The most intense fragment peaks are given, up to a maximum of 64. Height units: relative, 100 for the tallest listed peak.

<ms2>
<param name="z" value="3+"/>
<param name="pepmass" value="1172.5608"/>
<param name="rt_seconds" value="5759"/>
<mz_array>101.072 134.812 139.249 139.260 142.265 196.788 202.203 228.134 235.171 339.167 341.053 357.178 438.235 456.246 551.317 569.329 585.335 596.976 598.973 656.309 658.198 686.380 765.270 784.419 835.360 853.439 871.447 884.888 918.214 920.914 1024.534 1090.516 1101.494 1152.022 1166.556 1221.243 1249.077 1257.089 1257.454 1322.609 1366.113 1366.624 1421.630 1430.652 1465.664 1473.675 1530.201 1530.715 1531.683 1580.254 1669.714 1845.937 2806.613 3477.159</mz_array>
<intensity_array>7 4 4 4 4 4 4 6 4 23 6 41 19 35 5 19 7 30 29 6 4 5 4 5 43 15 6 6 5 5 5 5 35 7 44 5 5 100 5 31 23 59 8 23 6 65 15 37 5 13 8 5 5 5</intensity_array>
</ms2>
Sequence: EVQVLSQSMPLTPHQAVPSGERPYMC(+57.02)VEC(+57.02)GK at M+1 0.90
Elemental formula: C149H240N42O48S4
Calculated mass: 3513.6513 Da
Intensity explained: 76%
Bond coverage: 10 of 30
Taxon: Homo sapiens
Observed mass: 3514.661 Da (M+1 peak)
Marked peaks:
101.07: immonium Q
228.13: int VQ
339.17: b3-18
357.18: b3
438.24: b4-18
456.25: b4
551.32: b5-18
569.33: b5
784.42: b7
835.36: y14(2+)
853.44: b8-18
871.45: b8
884.89: y15(2+)
1101.49: y19(2+)
1152.02: y20(2+)
1166.56: parent-17(3+)
1257.09: y22(2+)
1322.61: y23(2+)
1366.11: y24(2+)
1366.62: y24(2+) isotope
1421.63: y25-17(2+)
1473.68: y26(2+)
1530.20: y27(2+)
1530.72: y27(2+) isotope
1669.71: y14
1845.94: b17

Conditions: The material is from Homo sapiens. Experimental condition: strain: U2OS; material: cells; method: Q Exactive HF. enzyme=trypsin. Acquired with HCD fragmentation.